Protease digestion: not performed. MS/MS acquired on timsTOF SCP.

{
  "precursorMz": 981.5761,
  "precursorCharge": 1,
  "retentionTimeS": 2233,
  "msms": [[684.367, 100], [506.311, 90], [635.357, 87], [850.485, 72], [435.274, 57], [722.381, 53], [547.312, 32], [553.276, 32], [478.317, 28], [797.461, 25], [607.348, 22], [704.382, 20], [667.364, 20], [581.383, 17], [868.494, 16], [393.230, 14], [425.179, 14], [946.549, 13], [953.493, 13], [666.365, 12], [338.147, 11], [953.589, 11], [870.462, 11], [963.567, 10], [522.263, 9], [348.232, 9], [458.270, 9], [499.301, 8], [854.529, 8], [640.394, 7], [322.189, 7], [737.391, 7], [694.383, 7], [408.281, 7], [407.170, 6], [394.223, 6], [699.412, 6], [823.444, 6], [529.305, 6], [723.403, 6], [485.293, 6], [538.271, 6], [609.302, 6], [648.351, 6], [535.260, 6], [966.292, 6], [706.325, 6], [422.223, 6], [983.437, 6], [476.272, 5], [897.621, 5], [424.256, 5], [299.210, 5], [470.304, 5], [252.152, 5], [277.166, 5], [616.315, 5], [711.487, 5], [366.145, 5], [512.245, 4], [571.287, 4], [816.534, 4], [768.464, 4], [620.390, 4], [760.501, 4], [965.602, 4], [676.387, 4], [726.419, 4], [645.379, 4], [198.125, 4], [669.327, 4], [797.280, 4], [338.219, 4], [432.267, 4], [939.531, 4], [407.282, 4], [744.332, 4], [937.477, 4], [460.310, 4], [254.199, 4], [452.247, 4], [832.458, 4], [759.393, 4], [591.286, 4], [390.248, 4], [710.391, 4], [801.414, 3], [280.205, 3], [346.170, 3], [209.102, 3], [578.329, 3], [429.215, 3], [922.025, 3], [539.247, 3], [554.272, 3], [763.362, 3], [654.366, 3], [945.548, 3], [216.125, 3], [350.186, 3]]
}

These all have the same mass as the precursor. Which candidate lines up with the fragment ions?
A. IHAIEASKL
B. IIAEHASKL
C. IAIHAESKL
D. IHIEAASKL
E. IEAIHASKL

Option C: IAIHAESKL. Matched b and y ions per candidate: 7 for A, 5 for B, 10 for C, 4 for D and 4 for E.

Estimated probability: 99%
Fragment annotation:
ion	m/z
y4	476.272
y5	547.312
y6	684.367
y7	797.461
y8	868.494
b4	435.274
b5	506.311
b6	635.357
b7	722.381
b8	850.485
y4-H2O	458.270
y5-H2O	529.305
y6-H2O	666.365
b7-H2O	704.382
b8-H2O	832.458
a4	407.282
a5	478.317
a7	694.383
prec-H2O	963.567
int. HA	209.102
int. AIH	322.189
int. HAE	338.147
int. AIHA	393.230
int. HAES	425.179